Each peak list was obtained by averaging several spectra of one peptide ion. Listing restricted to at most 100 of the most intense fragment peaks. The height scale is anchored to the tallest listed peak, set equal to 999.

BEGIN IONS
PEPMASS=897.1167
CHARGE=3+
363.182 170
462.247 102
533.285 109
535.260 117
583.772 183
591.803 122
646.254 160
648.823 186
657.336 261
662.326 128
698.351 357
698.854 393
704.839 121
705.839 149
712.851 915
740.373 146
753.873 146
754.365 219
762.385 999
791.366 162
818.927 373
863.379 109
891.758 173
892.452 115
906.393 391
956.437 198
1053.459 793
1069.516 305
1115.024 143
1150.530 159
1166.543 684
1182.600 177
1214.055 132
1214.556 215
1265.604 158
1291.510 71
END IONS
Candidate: FEIDSHNIIINQVIFDEEAVESK
Confidence: near certain, 99%
Not ruled out: none close
PTMs: none
Monoisotopic mass: 2688.3283 Da
Peak identities: 363.182 [y3]; 462.247 [y4]; 533.285 [y5]; 662.326 [y6]; 791.366 [y7]; 906.393 [y8]; 1053.459 [y9]; 1166.543 [y10]; 583.772 [y10++]; 1265.604 [y11]; 956.437 [b8]; 1069.516 [b9]; 535.260 [b9++]; 1182.600 [b10]; 591.803 [b10++]; 648.823 [b11++]; 712.851 [b12++]; 762.385 [b13++]; 818.927 [b14++]; 892.452 [b15++]; 753.873 [b13-NH3++]; 754.365 [b13-NH3++ iso1]

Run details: The analysed material came from Zea mays. The technique used to fragment the peptides was CID.